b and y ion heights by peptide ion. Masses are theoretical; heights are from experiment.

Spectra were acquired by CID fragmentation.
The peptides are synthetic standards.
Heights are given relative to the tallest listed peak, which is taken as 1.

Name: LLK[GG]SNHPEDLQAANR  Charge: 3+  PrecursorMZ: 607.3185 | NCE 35
peak_mz:227.1754 | y:0.04 | ion:b2 / peak_mz:360.1990 | y:0.03 | ion:y3 / peak_mz:404.2272 | y:0.01 | ion:b6^2 / peak_mz:431.2361 | y:0.07 | ion:y4 / peak_mz:469.3133 | y:0.12 | ion:b3 /
peak_mz:507.2542 | y:0.29 | ion:y9^2 / peak_mz:517.2749 | y:0.03 | ion:b8^2 / peak_mz:556.3453 | y:0.01 | ion:b4 / peak_mz:559.2947 | y:0.05 | ion:y5 / peak_mz:574.7884 | y:0.07 | ion:b9^2 /
peak_mz:575.7836 | y:0.05 | ion:y10^2 / peak_mz:631.3304 | y:0.03 | ion:b10^2 / peak_mz:632.8051 | y:0.04 | ion:y11^2 / peak_mz:672.3787 | y:0.05 | ion:y6 / peak_mz:676.3211 | y:0.22 | ion:y12^2 /
peak_mz:695.3597 | y:0.03 | ion:b11^2 / peak_mz:730.8782 | y:0.02 | ion:b12^2 / peak_mz:787.4057 | y:0.04 | ion:y7 / peak_mz:797.3900 | y:1.00 | ion:y13^2 / peak_mz:807.4471 | y:0.10 | ion:b6 /
peak_mz:853.9321 | y:0.05 | ion:y14^2 / peak_mz:1013.5010 | y:0.05 | ion:y9

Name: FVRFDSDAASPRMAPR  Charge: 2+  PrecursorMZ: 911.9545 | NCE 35
peak_mz:403.2452 | y:0.07 | ion:b3 / peak_mz:474.2493 | y:0.05 | ion:y4 / peak_mz:478.7584 | y:0.05 | ion:y9^2 / peak_mz:630.3504 | y:0.02 | ion:y5 / peak_mz:665.3406 | y:0.75 | ion:b5 /
peak_mz:675.3335 | y:0.04 | ion:b12^2 / peak_mz:710.8355 | y:0.18 | ion:y13^2 / peak_mz:727.4032 | y:0.07 | ion:y6 / peak_mz:740.8537 | y:0.05 | ion:b13^2 / peak_mz:752.3726 | y:0.04 | ion:b6 /
peak_mz:776.3723 | y:0.15 | ion:b14^2 / peak_mz:814.4352 | y:0.04 | ion:y7 / peak_mz:824.8987 | y:0.56 | ion:b15^2 / peak_mz:838.4203 | y:0.02 | ion:y15^2 / peak_mz:867.3995 | y:1.00 | ion:b7 /
peak_mz:885.4724 | y:0.29 | ion:y8 / peak_mz:938.4366 | y:0.11 | ion:b8 / peak_mz:956.5095 | y:0.78 | ion:y9 / peak_mz:1009.4738 | y:0.04 | ion:b9 / peak_mz:1071.5364 | y:0.04 | ion:y10 /
peak_mz:1096.5059 | y:0.04 | ion:b10 / peak_mz:1158.5684 | y:0.42 | ion:y11 / peak_mz:1273.5953 | y:0.05 | ion:y12 / peak_mz:1420.6638 | y:0.02 | ion:y13 / peak_mz:1648.7900 | y:0.04 | ion:b15

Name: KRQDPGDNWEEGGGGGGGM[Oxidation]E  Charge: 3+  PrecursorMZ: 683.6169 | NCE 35
peak_mz:264.6481 | y:0.04 | ion:b4^2 / peak_mz:295.0958 | y:0.03 | ion:y2 / peak_mz:352.1173 | y:0.02 | ion:y3 / peak_mz:399.1987 | y:0.06 | ion:b7^2 / peak_mz:409.1388 | y:0.01 | ion:y4 /
peak_mz:456.2201 | y:0.02 | ion:b8^2 / peak_mz:466.1602 | y:0.02 | ion:y5 / peak_mz:523.1817 | y:0.03 | ion:y6 / peak_mz:528.2889 | y:0.20 | ion:b4 / peak_mz:549.2598 | y:0.08 | ion:b9^2 /
peak_mz:580.2031 | y:0.03 | ion:y7 / peak_mz:613.7811 | y:0.11 | ion:b10^2 / peak_mz:637.2246 | y:0.02 | ion:y8 / peak_mz:694.2461 | y:0.06 | ion:y9 / peak_mz:706.8131 | y:0.04 | ion:b12^2 /
peak_mz:735.3239 | y:0.04 | ion:b13^2 / peak_mz:763.8346 | y:0.08 | ion:b14^2 / peak_mz:792.3453 | y:0.09 | ion:b15^2 / peak_mz:797.3900 | y:0.01 | ion:b7 / peak_mz:820.8560 | y:0.07 | ion:b16^2 /
peak_mz:823.2887 | y:0.06 | ion:y10 / peak_mz:849.3668 | y:0.19 | ion:b17^2 / peak_mz:877.8775 | y:0.77 | ion:b18^2 / peak_mz:911.4330 | y:0.07 | ion:b8 / peak_mz:951.3952 | y:1.00 | ion:b19^2 /
peak_mz:952.3312 | y:0.21 | ion:y11 / peak_mz:960.8743 | y:0.03 | ion:y19^2 / peak_mz:1252.4535 | y:0.01 | ion:y13 / peak_mz:1521.5547 | y:0.02 | ion:y16

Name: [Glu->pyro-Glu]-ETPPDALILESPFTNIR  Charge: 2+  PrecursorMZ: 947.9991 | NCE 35
peak_mz:288.2030 | y:0.01 | ion:y2 / peak_mz:310.1397 | y:0.02 | ion:b3 / peak_mz:402.2459 | y:0.02 | ion:y3 / peak_mz:503.2936 | y:0.04 | ion:y4 / peak_mz:522.2195 | y:0.04 | ion:b5 /
peak_mz:593.2566 | y:0.20 | ion:b6 / peak_mz:650.3621 | y:0.02 | ion:y5 / peak_mz:706.3406 | y:0.47 | ion:b7 / peak_mz:747.4148 | y:0.46 | ion:y6 / peak_mz:819.4247 | y:0.73 | ion:b8 /
peak_mz:834.4468 | y:1.00 | ion:y7 / peak_mz:841.9592 | y:0.34 | ion:y15^2 / peak_mz:932.5088 | y:0.31 | ion:b9 / peak_mz:963.4894 | y:0.35 | ion:y8 / peak_mz:1061.5514 | y:0.34 | ion:b10 /
peak_mz:1076.5735 | y:0.69 | ion:y9 / peak_mz:1148.5834 | y:0.20 | ion:b11 / peak_mz:1189.6576 | y:0.18 | ion:y10 / peak_mz:1302.7416 | y:0.04 | ion:y11 / peak_mz:1373.7787 | y:0.01 | ion:y12 /
peak_mz:1392.7046 | y:0.01 | ion:b13 / peak_mz:1493.7522 | y:0.02 | ion:b14 / peak_mz:1607.7952 | y:0.01 | ion:b15 / peak_mz:1720.8793 | y:0.06 | ion:b16

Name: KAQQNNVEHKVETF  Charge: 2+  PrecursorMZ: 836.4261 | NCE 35
peak_mz:328.1979 | y:0.03 | ion:b3 / peak_mz:456.7303 | y:0.02 | ion:b8^2 / peak_mz:525.2598 | y:0.09 | ion:b9^2 / peak_mz:551.7800 | y:0.05 | ion:y9^2 / peak_mz:570.2994 | y:0.03 | ion:b5 /
peak_mz:589.3073 | y:0.40 | ion:b10^2 / peak_mz:623.3399 | y:0.21 | ion:y5 / peak_mz:638.8415 | y:0.80 | ion:b11^2 / peak_mz:684.3423 | y:0.10 | ion:b6 / peak_mz:703.3628 | y:1.00 | ion:b12^2 /
peak_mz:736.8600 | y:0.06 | ion:y12^2 / peak_mz:753.8866 | y:0.59 | ion:b13^2 / peak_mz:760.3988 | y:0.19 | ion:y6 / peak_mz:772.3786 | y:0.42 | ion:y13^2 / peak_mz:783.4108 | y:0.17 | ion:b7 /
peak_mz:889.4414 | y:0.08 | ion:y7 / peak_mz:912.4534 | y:0.27 | ion:b8 / peak_mz:1049.5123 | y:0.35 | ion:b9 / peak_mz:1177.6073 | y:0.14 | ion:b10 / peak_mz:1216.5957 | y:0.02 | ion:y10 /
peak_mz:1276.6757 | y:0.05 | ion:b11 / peak_mz:1344.6543 | y:0.03 | ion:y11

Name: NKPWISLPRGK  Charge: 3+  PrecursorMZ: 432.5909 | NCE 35
peak_mz:229.1477 | y:0.12 | ion:y4^2 / peak_mz:243.1452 | y:0.05 | ion:b2 / peak_mz:263.6423 | y:0.02 | ion:b4^2 / peak_mz:285.6897 | y:0.05 | ion:y5^2 / peak_mz:320.1843 | y:0.04 | ion:b5^2 /
peak_mz:329.2057 | y:0.12 | ion:y6^2 / peak_mz:340.1979 | y:0.03 | ion:b3 / peak_mz:360.2354 | y:0.04 | ion:y3 / peak_mz:363.7003 | y:0.05 | ion:b6^2 / peak_mz:385.7478 | y:0.04 | ion:y7^2 /
peak_mz:420.2423 | y:0.18 | ion:b7^2 / peak_mz:457.2881 | y:0.86 | ion:y4 / peak_mz:468.7687 | y:0.02 | ion:b8^2 / peak_mz:478.7874 | y:0.04 | ion:y8^2 / peak_mz:526.2772 | y:0.18 | ion:b4 /
peak_mz:527.3138 | y:1.00 | ion:y9^2 / peak_mz:546.8193 | y:0.02 | ion:b9^2 / peak_mz:570.3722 | y:0.19 | ion:y5 / peak_mz:575.3300 | y:0.04 | ion:b10^2 / peak_mz:591.3613 | y:0.04 | ion:y10^2 /
peak_mz:639.3613 | y:0.16 | ion:b5 / peak_mz:657.4042 | y:0.35 | ion:y6 / peak_mz:726.3933 | y:0.10 | ion:b6 / peak_mz:770.4883 | y:0.08 | ion:y7 / peak_mz:839.4774 | y:0.03 | ion:b7